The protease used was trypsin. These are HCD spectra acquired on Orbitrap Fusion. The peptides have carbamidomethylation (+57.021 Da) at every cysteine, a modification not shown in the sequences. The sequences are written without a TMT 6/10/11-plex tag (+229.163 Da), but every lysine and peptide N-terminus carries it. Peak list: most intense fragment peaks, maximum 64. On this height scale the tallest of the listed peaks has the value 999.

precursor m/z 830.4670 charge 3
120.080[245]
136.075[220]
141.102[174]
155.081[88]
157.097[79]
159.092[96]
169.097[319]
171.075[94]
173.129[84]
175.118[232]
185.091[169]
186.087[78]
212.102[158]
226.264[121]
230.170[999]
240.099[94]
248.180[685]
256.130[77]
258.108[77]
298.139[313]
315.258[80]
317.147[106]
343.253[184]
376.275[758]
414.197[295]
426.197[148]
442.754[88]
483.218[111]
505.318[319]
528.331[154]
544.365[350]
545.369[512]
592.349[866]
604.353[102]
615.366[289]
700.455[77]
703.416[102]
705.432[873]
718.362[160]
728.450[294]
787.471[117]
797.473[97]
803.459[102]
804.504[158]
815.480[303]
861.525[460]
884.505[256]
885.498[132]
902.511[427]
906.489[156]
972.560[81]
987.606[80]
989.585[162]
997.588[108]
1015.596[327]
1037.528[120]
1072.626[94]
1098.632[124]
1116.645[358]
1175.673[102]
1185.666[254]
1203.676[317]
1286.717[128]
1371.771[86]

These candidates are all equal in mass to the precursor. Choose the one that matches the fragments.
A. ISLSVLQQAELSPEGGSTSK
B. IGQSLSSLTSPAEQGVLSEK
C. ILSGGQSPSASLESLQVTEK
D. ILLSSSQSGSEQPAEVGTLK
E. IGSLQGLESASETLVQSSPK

B, that is, IGQSLSSLTSPAEQGVLSEK. The number of matched b and y ions is 2 for A, 18 for B, 4 for C, 2 for D and 5 for E.

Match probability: 99%
Peak annotations: int PA-28 = 141.102 | int GV = 157.097 | int PA = 169.097 | int SP = 185.091 | int GQ = 186.087 | cleaved tag = 230.170 | int EQ-18 = 240.099 | int SPA = 256.130 | int EQ = 258.108 | int PAE = 298.139 | a_1 = 315.258 | b_1 = 343.253 | y_1 = 376.275 | int EQGV = 414.197 | int PAEQ = 426.197 | int PAEQG = 483.218 | y_2 = 505.318 | b_3 = 528.331 | y_3 = 592.349 | b_4 = 615.366 | a_5 = 700.455 | y_4 = 705.432 | b_5 = 728.450 | y_5-17 = 787.471 | b_6-18 = 797.473 | y_5 = 804.504 | b_6 = 815.480 | y_6 = 861.525 | b_7-18 = 884.505 | b_7 = 902.511 | y_7-17 = 972.560 | a_8 = 987.606 | y_7 = 989.585 | b_8-18 = 997.588 | b_8 = 1015.596 | b_9-18 = 1098.632 | b_9 = 1116.645 | b_10-18 = 1185.666 | b_10 = 1203.676 | y_10 = 1286.717 | b_12 = 1371.771